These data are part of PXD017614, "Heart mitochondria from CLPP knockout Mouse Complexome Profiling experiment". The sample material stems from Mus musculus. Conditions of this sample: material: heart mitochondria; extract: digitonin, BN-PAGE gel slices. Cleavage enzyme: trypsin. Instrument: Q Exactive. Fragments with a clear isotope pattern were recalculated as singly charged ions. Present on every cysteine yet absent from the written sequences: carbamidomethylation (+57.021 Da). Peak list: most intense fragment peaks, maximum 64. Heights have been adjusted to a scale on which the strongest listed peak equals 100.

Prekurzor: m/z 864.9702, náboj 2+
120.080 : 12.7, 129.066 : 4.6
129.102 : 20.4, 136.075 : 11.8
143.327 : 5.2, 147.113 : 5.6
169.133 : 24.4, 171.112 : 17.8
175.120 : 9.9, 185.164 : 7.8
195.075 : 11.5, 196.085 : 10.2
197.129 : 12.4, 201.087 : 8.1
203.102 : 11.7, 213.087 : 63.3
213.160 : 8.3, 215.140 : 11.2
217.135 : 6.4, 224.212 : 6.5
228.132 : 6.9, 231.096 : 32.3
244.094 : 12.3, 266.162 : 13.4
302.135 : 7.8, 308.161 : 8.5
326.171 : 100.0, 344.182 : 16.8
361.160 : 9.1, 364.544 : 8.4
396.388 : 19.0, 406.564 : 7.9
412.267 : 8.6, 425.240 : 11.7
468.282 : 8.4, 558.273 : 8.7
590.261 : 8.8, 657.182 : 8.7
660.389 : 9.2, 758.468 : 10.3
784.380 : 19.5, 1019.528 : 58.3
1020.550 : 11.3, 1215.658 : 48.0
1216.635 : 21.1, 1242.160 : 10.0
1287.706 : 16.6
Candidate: ETIVAPVPFDFTHKK
Confidence in the match: very strong, 99%
Competing matches: none in contention
Modifications: none; Bond coverage: 8 of 14; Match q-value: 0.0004; Protein match: Elongation factor G, mitochondrial (Gfm1, Q8K0D5); Position in protein: 527-541; Organism: Mus musculus
What each peak is: 326.171 is b3-H2O, 213.087 is b2-H2O, 1019.528 is y8, 1215.658 is y10, 231.096 is b2, 169.133 is int. PV-CO, 1216.635 is b11, 129.102 is y1-H2O, 171.112 is int. VA, 344.182 is b3, 266.162 is int. HK, 120.080 is imm(F), 197.129 is int. PV, 203.102 is a2, 425.240 is b4-H2O, 215.140 is int. TI, 660.389 is y5, 412.267 is y3, 213.160 is int. IV, 185.164 is int. IV-CO, 147.113 is y1